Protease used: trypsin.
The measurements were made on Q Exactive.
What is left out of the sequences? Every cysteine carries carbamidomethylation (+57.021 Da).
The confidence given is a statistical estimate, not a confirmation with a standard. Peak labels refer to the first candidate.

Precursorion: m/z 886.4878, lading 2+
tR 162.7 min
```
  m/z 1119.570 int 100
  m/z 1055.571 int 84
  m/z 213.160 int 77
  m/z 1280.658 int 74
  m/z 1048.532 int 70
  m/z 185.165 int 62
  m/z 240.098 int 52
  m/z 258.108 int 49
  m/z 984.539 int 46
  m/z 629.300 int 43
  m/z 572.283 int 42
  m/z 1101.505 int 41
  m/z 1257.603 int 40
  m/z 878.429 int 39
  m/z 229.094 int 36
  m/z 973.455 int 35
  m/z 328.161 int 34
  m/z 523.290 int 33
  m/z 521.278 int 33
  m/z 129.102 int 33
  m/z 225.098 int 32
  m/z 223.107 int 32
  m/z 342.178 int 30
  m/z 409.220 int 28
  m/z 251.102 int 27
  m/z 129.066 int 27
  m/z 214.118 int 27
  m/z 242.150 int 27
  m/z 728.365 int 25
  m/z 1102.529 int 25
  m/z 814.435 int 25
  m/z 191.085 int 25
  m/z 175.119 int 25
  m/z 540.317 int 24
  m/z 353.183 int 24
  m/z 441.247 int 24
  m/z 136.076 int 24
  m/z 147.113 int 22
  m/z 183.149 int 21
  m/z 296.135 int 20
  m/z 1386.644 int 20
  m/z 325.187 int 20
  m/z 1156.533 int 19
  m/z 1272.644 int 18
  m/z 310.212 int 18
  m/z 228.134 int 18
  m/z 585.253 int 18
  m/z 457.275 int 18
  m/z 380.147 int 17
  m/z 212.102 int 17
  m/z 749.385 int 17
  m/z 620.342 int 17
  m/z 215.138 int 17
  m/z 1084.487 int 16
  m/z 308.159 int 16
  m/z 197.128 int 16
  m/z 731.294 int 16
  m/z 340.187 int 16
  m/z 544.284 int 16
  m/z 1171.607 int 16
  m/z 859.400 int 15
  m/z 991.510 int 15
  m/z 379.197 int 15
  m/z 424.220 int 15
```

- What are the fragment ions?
  147.113 [y1]; 521.278 [y4]; 620.342 [y5]; 749.385 [y6]; 878.429 [y7]; 991.510 [y8]; 1048.532 [y9]; 1119.570 [y10]; 213.160 [b2]; 540.317 [b5]; 129.102 [y1-H2O]; 457.275 [y4-CH4SO]; 814.435 [y7-CH4SO]; 984.539 [y9-CH4SO]; 1055.571 [y10-CH4SO]; 523.290 [b5-NH3]; 185.165 [a2]; 242.150 [internal-IAG]; 328.161 [internal-VNN]; 342.178 [internal-NNI]; 441.247 [internal-VNNI]

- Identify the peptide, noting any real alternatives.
  1. LVVNNIAGIEEVNM(+15.99)IK, confident
Looks chimeric with: HSAIYPTQEELEGVQNMVSHTER, 3+, precursor 885.76. Ions: 175.119 [y1]; 225.098 [b2]; 296.135 [b3]; 409.220 [b4]; 572.283 [b5]; 629.300 [y5]; 728.365 [y6]; 973.455 [y8]; 1101.505 [y9]; 1156.533 [b10]; 1257.603 [y11]; 1386.644 [y12]